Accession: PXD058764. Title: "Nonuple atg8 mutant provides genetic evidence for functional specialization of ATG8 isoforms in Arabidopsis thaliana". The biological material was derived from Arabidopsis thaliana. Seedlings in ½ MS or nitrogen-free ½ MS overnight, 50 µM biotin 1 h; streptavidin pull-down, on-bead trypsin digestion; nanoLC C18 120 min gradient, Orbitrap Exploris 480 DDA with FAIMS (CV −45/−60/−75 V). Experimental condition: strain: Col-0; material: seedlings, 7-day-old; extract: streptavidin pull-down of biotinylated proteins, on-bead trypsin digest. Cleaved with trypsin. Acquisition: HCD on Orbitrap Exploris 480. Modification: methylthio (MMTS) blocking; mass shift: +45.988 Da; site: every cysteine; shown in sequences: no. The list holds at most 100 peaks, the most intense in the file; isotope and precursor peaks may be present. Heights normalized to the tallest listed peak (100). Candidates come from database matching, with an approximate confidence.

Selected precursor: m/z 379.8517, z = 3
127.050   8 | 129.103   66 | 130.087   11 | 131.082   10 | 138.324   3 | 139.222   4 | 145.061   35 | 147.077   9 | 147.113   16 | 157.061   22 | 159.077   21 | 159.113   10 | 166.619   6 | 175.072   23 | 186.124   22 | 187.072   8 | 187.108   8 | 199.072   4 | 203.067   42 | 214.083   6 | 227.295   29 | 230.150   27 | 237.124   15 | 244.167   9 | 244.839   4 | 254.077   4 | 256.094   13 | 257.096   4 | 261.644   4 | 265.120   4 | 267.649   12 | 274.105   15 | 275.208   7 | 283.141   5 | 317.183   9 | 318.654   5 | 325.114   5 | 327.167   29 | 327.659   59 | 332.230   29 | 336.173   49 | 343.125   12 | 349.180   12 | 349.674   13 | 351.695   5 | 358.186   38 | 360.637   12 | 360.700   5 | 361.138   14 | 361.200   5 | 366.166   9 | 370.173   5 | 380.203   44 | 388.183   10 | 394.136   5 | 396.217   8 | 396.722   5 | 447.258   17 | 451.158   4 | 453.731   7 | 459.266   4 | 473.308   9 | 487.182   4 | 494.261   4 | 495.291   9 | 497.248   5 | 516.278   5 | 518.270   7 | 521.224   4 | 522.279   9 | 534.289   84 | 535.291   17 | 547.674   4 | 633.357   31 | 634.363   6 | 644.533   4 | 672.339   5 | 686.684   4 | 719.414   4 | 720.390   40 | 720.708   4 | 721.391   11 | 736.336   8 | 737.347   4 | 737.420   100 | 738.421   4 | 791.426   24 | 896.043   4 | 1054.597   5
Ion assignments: y1 +K (147.113) | y2 +K (275.208) | y3 +G (332.230) | y3^2+ (166.619) | y4 +D (447.258) | y5 +S (534.289) | y5^2+ (267.649) | y6 +V (633.357) | y6^2+ (317.183) | y7 +S (720.390) | y7^2+ (360.700) | y8 +A (791.426) | y8^2+ (396.217) | y9^2+ +D (453.731) | y10^2+ +S (497.248) | b2 +GS (145.061) | y1-H2O (129.103) | y1-NH3 (130.087) | y5-H2O (516.278) | y7-H2O^2+ (351.695) | b2-H2O (127.050) | b3-H2O (214.083) | b6-H2O (487.182) | internal SDA-H2O (256.094) | internal SDA (274.105) | internal SSDA (361.138) | internal SDGK (388.183) | internal SDA-H2O isotope (257.096) | y7^2+ isotope (361.200) | y8^2+ isotope (396.722) | y5 isotope (535.291) | y6 isotope (634.363) | y7 isotope (721.391)
Proposed peptides: {"GSSDASVSDGKK": 0.99}
Calculated monoisotopic mass: 1136.5309 Da
Precursor error: +2.0 ppm
Precursor neutral mass: 1136.533 Da